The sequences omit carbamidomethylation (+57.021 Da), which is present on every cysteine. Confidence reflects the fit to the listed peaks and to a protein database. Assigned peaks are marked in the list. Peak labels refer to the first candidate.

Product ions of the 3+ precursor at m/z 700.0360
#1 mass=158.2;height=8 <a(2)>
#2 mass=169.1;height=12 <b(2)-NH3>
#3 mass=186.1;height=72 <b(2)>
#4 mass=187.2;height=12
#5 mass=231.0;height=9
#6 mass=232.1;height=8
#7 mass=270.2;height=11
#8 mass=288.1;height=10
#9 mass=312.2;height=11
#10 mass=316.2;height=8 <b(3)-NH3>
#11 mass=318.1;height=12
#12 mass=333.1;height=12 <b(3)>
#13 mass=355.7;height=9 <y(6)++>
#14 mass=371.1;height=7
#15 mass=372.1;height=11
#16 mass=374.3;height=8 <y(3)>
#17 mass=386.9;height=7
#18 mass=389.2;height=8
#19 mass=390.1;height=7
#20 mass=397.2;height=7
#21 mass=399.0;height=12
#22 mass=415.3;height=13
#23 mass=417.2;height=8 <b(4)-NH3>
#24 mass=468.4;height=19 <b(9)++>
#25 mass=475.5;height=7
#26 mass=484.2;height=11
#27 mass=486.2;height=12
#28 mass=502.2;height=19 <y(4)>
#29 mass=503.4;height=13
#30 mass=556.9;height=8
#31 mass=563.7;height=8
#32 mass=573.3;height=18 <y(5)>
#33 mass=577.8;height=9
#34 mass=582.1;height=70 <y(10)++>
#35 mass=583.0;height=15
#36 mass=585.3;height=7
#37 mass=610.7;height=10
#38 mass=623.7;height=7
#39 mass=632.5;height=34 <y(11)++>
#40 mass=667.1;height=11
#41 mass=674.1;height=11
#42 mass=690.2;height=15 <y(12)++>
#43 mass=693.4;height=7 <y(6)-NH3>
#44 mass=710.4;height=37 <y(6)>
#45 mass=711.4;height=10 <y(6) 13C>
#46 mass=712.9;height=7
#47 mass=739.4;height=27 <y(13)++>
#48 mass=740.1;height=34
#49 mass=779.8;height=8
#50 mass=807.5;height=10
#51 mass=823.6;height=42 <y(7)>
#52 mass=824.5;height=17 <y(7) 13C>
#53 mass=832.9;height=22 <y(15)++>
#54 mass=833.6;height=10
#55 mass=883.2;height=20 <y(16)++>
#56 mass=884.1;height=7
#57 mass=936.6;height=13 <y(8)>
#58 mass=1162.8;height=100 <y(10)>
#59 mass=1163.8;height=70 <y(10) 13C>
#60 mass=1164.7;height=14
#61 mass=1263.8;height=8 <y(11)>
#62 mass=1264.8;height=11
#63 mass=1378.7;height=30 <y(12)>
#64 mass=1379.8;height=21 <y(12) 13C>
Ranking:
#1 ANFTSVVDTPEIIHAQQVK picked at isotope +1	0.85
#2 anything else	0.15
Elemental formula: C93H149N25O30
Matched intensity: 66%
Backbone bonds with an ion: 13 of 18
Protein match: Nebulin (NEB, P20929)
Neutral mass: 2097.086 Da (M+1 peak)

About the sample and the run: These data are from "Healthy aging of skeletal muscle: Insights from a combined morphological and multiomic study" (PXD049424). The sample was taken from Homo sapiens. Sample details: material: skeletal muscle biopsy; clinical group: healthy (no neuromuscular disorder); extract: whole tissue protein lysate, tryptic digest. Digest: trypsin. These are HCD spectra acquired on Orbitrap Fusion Lumos. Fragment m/z values are accurate only to about 0.5.